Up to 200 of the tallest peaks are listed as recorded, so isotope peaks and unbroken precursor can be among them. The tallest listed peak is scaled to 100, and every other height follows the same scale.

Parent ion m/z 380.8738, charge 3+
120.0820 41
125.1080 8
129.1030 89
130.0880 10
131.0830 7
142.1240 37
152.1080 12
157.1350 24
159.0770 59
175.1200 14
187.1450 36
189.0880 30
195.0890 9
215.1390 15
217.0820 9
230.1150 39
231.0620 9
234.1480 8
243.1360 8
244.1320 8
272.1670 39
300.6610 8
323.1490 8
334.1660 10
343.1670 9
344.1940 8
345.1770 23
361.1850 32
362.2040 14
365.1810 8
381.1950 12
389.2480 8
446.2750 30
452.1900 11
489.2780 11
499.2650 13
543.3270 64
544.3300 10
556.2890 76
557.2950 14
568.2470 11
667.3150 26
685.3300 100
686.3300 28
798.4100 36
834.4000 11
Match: LTGAIEGHQSK
Estimated probability: 99%
Close rivals: none found
Molecular formula: C48H81N15O17
Monoisotopic mass: 1139.5935 Da
Precursor error: +5.3 ppm
Share of listed intensity explained: 53%
Backbone bonds with an ion: 7 of 10
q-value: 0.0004
Measured neutral mass: 1139.600 Da
Order not fixed by the main ion series: L1-T2, G3-A4, S10-K11
Peak labels: y6 at 685.3300 | y1-18 at 129.1030 | y5 at 556.2890 | TGA internal at 230.1150 | a2 at 187.1450 | y7 at 798.4100 | y6 13C at 686.3300 | y6-18 at 667.3150 | y3-17 at 345.1770 | b2 at 215.1390 | y3 at 362.2040 | y5 13C at 557.2950 | y4 at 499.2650 | EGHQ internal at 452.1900 | y6-18(2+) at 334.1660 | y1-17 at 130.0880 | y6(2+) at 343.1670 | GHQ internal at 323.1490 | y2 at 234.1480 | y3-18 at 344.1940

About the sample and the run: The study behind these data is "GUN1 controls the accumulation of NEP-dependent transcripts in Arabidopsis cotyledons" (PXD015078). The origin of the sample is Arabidopsis thaliana. Experimental condition: strain: Col-0; genotype: wild type; material: seedlings (cotyledons); treatment: lincomycin; time: 6 days after sowing; extract: soluble protein fraction. Digest: trypsin. What were the spectra measured on? Q Exactive.